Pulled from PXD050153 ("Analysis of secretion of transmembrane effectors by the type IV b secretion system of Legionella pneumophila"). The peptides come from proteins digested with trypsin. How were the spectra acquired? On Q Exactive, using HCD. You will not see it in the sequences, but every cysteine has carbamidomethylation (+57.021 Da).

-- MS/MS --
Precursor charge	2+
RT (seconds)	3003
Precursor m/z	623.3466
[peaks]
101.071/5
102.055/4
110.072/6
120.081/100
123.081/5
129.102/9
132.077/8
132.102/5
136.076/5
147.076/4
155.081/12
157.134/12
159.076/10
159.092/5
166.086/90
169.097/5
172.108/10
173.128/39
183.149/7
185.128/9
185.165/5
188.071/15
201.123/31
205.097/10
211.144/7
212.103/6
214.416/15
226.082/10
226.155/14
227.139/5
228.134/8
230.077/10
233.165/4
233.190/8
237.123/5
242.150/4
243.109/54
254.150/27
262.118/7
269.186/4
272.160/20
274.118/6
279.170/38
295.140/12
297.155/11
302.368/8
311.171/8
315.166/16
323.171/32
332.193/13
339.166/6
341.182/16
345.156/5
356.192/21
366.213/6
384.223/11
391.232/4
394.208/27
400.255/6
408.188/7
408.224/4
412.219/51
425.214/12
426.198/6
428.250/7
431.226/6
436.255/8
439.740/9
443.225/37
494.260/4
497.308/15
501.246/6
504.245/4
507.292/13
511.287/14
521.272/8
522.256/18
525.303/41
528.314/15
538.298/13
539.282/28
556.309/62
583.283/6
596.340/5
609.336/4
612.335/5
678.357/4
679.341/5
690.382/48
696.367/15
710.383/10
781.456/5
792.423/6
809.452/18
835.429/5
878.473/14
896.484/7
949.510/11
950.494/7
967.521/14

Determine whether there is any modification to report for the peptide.
No.

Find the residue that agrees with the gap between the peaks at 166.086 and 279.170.
The residue matching the gap of 113.084 is leucine or isoleucine (L/I), residue mass 113.084.

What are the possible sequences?
SLNQLPGVSAIF
Estimated probability: 99%

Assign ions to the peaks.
[(166.086, "y1"), (279.170, "y2"), (690.382, "y7"), (201.123, "b2"), (315.166, "b3"), (443.225, "b4"), (556.309, "b5"), (710.383, "b7"), (809.452, "b8"), (896.484, "b9"), (967.521, "b10"), (297.155, "b3-H2O"), (425.214, "b4-H2O"), (426.198, "b4-NH3"), (538.298, "b5-H2O"), (539.282, "b5-NH3"), (792.423, "b8-NH3"), (878.473, "b9-H2O"), (949.510, "b10-H2O"), (950.494, "b10-NH3"), (173.128, "a2"), (528.314, "a5"), (781.456, "a8"), (155.081, "int PG"), (157.134, "int AI-CO"), (159.076, "int SA"), (183.149, "int LP-CO"), (185.128, "int AI"), (211.144, "int LP"), (228.134, "int LN"), (242.150, "int QL"), (243.109, "int NQ"), (254.150, "int PGV"), (272.160, "int SAI"), (341.182, "int PGVS"), (356.192, "int LNQ"), (412.219, "int PGVSA"), (525.303, "int PGVSAI"), (101.071, "imm. Q"), (120.081, "imm. F")]

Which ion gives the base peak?
The annotation at m/z 120.081 is imm. F, which stands for the immonium ion of phenylalanine.